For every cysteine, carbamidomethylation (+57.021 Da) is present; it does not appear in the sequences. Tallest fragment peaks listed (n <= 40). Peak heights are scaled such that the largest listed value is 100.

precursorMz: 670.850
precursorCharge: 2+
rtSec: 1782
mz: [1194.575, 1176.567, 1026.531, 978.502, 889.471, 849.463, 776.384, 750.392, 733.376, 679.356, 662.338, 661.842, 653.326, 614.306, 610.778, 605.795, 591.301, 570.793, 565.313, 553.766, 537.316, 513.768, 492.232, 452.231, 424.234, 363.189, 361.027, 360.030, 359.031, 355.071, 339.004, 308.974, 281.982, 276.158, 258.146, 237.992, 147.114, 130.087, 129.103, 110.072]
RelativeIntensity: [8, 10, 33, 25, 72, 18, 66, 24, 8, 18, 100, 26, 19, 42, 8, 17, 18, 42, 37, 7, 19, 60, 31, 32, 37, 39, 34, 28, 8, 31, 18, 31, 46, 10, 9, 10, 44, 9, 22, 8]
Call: LSNHLNAVESEK
Confidence: firm, 99%
Other contenders: none
Molecular formula: C56H93N17O21; Bond coverage: 11 of 11; From protein: Kinesin light chain 1 (KLC1, Q07866); Organism: Homo sapiens; Order taken from the database: none
Explained peaks:
| m/z | ion |
|---|---|
| 110.072 | immonium H |
| 129.103 | y1-18 |
| 130.087 | y1-17 |
| 147.114 | y1 |
| 258.146 | y2-18 |
| 276.158 | y2 |
| 363.189 | y3 |
| 424.234 | a4 |
| 452.231 | b4 |
| 492.232 | y4 |
| 513.768 | y9^2 |
| 537.316 | a5 |
| 565.313 | b5 |
| 570.793 | y10^2 |
| 591.301 | y5 |
| 605.795 | y11-17^2 |
| 614.306 | y11^2 |
| 661.842 | precursor-18^2 |
| 662.338 | y6 |
| 679.356 | b6 |
| 733.376 | b7-17 |
| 750.392 | b7 |
| 776.384 | y7 |
| 849.463 | b8 |
| 889.471 | y8 |
| 978.502 | b9 |
| 1026.531 | y9 |
| 1176.567 | b11-18 |
| 1194.575 | b11 |

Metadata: Sample source (organism): Homo sapiens. Fragmentation used: HCD.